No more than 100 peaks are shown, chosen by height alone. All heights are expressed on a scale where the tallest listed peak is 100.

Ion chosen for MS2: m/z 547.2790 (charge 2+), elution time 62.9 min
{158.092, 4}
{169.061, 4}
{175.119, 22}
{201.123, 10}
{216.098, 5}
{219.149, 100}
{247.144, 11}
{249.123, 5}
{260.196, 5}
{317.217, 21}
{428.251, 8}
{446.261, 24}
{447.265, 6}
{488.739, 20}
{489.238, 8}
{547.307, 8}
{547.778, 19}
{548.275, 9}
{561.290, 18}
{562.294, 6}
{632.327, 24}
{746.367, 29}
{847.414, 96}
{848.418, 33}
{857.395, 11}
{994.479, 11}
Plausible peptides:
  VFTNADEGLK [almost certain, 99%]
Theoretical neutral mass: 1092.5451 Da
Bonds covered: 8 of 9
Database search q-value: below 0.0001
Source protein: Aspartate carbamoyltransferase catalytic subunit (pyrB, Q59653)
Taxon: Pseudomonas aeruginosa
Observed mass: 1092.543 Da
Residues the ladder does not order: L9-K10
Ions assigned: 216.10: internal TN | 219.15: a2 | 247.14: b2 | 249.12: internal FT | 260.20: y2 | 317.22: y3 | 428.25: y4-H2O | 446.26: y4 | 447.27: y4 iso1 | 488.74: y9-H2O^2 | 489.24: y9-H2O^2 iso1 | 561.29: y5 | 562.29: y5 iso1 | 632.33: y6 | 746.37: y7 | 847.41: y8 | 848.42: y8 iso1 | 994.48: y9

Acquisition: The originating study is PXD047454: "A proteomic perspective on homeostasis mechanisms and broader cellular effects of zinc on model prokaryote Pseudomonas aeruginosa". Source organism: Pseudomonas aeruginosa PAO1. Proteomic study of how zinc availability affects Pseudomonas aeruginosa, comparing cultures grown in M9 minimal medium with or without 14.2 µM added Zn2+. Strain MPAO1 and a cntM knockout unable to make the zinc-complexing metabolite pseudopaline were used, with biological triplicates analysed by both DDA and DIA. Cell pellets lysed in HEPES/SDS, benzonase, DTT/iodoacetamide, magnetic bead (SP3-like) clean-up, trypsin digestion; C18 nanoLC 240-min gradient on Q Exactive, DDA top10 and DIA 24 m/z windows. The sample: material: cells; medium: M9 minimal medium; time: 16 h (mid-log phase). Peptides were generated by digestion with trypsin. Instrument used: Q Exactive.